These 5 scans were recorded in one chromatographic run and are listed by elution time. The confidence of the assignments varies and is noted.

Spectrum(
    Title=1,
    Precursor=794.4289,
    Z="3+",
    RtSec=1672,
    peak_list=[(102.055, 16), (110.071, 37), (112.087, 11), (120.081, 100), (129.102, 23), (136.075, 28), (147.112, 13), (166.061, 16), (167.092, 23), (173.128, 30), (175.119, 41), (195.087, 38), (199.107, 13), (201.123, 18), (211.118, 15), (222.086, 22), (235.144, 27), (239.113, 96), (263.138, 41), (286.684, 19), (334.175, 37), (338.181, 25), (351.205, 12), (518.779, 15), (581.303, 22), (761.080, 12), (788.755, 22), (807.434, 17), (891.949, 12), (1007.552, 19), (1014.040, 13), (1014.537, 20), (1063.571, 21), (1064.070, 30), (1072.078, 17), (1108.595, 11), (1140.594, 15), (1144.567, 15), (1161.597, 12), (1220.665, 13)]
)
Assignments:
175.119: y1 +R
286.684: y4(2+) +LRQ
351.205: y5(2+) +E
1161.597: y9
581.303: y9(2+)
1072.078: y18(2+)
239.113: b2 +TH
338.181: b3 +V
334.175: b6(2+) +ESL
518.779: b9(2+) +RVN
1220.665: b11 +LA
1144.567: y9-NH3
1014.040: y17-NH3(2+)
1063.571: y18-NH3(2+)
211.118: a2
788.755: p-NH3(3+)
173.128: internal SL-CO
201.123: internal SL
102.055: Imm-E
110.071: Imm-H
112.087: Imm-R-NH3
120.081: Imm-F
1014.537: y17-NH3(2+) M+1
1064.070: y18-NH3(2+) M+1
Peptide call: THVESLRVNLAPFSEELRQR
ID confidence: 90%
Theoretical neutral mass: 2380.2611 Da
Mass error: +1.6 ppm
Explained intensity: 67%
Backbone bonds with an ion: 8 of 19
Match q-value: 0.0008
Observed mass: 2380.265 Da

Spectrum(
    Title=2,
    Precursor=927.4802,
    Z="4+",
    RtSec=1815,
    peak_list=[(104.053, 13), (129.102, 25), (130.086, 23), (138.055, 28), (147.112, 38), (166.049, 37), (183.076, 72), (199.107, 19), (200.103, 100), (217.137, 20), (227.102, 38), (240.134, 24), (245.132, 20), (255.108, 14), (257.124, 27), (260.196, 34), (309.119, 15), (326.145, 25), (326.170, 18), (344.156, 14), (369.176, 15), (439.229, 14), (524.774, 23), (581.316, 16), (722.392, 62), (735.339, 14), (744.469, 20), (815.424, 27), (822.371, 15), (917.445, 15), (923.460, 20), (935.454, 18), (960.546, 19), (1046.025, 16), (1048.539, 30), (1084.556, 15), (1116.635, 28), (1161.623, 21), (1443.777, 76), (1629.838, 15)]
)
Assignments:
147.112: y1 +K
260.196: y2 +L
744.469: y6
960.546: y8 +TD
1116.635: y10 +GV
1443.777: y13 +PTE
722.392: y13(2+)
1629.838: y15 +GE
815.424: y15(2+)
923.460: y17(2+) +TD
200.103: b2 +AQ
257.124: b3 +G
344.156: b4 +S
129.102: y1-H2O
130.086: y1-NH3
183.076: b2-NH3
326.145: b4-H2O
439.229: b5-H2O
199.107: internal PT
217.137: internal IM-CO
227.102: internal PE
245.132: internal IM
326.170: internal PEV
104.053: Imm-M
Peptide call: AQGSLPEVSNHASILIMLTDGEPTEGVTDRSQILK
ID confidence: 90%
Theoretical neutral mass: 3705.8884 Da
Mass error: +0.9 ppm
Explained intensity: 71%
Backbone bonds with an ion: 11 of 34
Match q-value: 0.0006
Observed mass: 3705.892 Da

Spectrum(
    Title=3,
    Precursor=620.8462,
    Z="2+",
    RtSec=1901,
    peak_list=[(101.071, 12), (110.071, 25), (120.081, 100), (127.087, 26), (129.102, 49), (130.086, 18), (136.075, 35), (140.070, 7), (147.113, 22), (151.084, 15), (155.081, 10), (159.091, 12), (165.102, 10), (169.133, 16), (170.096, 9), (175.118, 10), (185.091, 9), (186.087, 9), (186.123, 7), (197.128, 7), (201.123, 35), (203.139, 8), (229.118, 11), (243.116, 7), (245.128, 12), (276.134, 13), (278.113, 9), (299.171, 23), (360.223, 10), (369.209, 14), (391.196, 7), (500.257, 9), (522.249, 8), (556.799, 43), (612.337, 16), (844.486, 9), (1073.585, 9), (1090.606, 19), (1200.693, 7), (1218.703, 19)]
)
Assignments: no assignments
Peptide call: no confident match
Observed mass: 1239.678 Da

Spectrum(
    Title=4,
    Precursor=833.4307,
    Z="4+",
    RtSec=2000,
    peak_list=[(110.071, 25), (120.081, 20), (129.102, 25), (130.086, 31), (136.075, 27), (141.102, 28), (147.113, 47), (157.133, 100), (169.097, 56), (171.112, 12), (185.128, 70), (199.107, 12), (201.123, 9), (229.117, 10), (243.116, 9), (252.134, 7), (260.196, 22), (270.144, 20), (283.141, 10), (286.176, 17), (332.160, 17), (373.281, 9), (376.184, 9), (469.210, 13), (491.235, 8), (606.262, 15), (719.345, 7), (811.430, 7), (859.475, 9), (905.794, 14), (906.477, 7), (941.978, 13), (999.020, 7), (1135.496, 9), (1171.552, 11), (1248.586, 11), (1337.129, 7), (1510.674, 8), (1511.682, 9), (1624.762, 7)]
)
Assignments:
147.113: y1 +K
260.196: y2 +I
373.281: y3 +I
941.978: y16(2+)
185.128: b2 +AI
286.176: b3 +T
129.102: y1-H2O
130.086: y1-NH3
157.133: a2
141.102: internal PA-CO
169.097: internal PA
171.112: internal TP-CO
199.107: internal TP
201.123: internal DI-CO
229.117: internal DI
252.134: internal TPA-H2O
270.144: internal TPA
283.141: internal PAN
332.160: internal PAY
376.184: internal IFD
491.235: internal PANHA
606.262: internal PANHAD
110.071: Imm-H
120.081: Imm-F
136.075: Imm-Y
Peptide call: AITPAYPANHADIIFDITEGNLRDSFDIIK
ID confidence: 60%
Other contenders: another sequence or form, 40%
Observed mass: 3329.694 Da

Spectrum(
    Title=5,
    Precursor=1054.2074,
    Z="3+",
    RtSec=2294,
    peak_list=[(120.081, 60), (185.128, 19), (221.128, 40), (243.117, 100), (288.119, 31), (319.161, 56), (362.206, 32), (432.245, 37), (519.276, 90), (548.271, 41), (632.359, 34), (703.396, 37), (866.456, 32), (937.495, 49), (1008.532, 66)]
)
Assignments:
319.161: y3 +GDK
432.245: y4 +L
519.276: y5 +S
632.359: y6 +L
703.396: y7 +A
866.456: y8 +Y
937.495: y9 +A
1008.532: y10 +A
288.119: b3 +ADT
548.271: b5 +FL
185.128: internal LA
362.206: internal TFL
120.081: Imm-F
Peptide call: ADTFLLENTASTQNTFTLAIAAYALSLGDK
ID confidence: 90%
Theoretical neutral mass: 3159.5976 Da
Mass error: +0.9 ppm
Explained intensity: 81%
Backbone bonds with an ion: 10 of 29
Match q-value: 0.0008
Observed mass: 3159.600 Da

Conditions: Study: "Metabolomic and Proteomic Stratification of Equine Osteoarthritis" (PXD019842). The sample was prepared from Equus caballus. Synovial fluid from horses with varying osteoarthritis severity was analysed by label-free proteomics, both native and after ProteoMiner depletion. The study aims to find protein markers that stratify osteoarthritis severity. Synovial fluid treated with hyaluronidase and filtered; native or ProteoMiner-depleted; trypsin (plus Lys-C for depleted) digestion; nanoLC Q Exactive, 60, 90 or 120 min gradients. Cleavage enzyme: trypsin. The mass spectrometer was Q Exactive.